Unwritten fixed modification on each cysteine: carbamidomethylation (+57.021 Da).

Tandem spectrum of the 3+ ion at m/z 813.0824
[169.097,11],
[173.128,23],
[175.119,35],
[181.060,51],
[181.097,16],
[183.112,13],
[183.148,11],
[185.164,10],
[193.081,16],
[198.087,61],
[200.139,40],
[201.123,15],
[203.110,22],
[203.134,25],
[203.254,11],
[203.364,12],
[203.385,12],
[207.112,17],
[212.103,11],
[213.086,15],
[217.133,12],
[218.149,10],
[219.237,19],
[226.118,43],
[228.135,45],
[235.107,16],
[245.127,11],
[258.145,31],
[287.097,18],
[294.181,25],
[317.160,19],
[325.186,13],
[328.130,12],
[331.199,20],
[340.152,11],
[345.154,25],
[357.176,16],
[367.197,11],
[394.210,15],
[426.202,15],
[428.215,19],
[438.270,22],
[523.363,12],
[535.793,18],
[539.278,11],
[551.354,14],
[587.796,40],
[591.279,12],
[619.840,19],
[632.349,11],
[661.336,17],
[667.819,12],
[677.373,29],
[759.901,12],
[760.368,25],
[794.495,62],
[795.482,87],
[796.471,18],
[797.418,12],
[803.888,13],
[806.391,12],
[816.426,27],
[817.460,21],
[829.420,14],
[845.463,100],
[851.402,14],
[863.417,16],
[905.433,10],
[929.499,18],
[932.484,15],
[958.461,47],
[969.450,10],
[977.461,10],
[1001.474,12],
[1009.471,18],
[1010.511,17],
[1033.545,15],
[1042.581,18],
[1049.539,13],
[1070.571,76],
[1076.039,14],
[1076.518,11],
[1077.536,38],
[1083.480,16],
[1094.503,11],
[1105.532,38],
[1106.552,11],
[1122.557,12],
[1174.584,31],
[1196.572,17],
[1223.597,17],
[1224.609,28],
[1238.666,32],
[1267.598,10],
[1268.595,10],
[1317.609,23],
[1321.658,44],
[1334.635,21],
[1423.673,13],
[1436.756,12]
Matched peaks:
193.081  y2 +SS
340.152  y3 +F
1001.474  y10
677.373  b7
845.463  b9 +PA
1070.571  b11 +PQ
535.793  b11++
1238.666  b13 +PA
619.840  b13++
1436.756  b15 +PT
932.484  b20++
1049.539  b22++ +SF
1042.581  a11
First choice: RPPPASAPAPQPAPTPSVGSSFFSS (0.90)
Modifications: none; Molecular formula: C110H165N29O34; Calculated monoisotopic mass: 2436.2074 Da; Precursor mass error: +7.4 ppm; Explained intensity: 17%; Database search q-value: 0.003; Species: Homo sapiens; Observed mass: 2436.225 Da; Peptide ends: one end was not made by the enzyme; Residues whose order the peaks leave open: R1-A7, P8-A9, P10-Q11, P12-A13, P14-T15, P16-S20, S21-F22

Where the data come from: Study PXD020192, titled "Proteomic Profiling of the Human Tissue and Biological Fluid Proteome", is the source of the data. The sample analysed here came from Homo sapiens. Conditions of this sample: material: frontal cortex; clinical group: normal. Proteins were subjected to digestion with trypsin. Instrument: Q Exactive HF (fragmentation by HCD).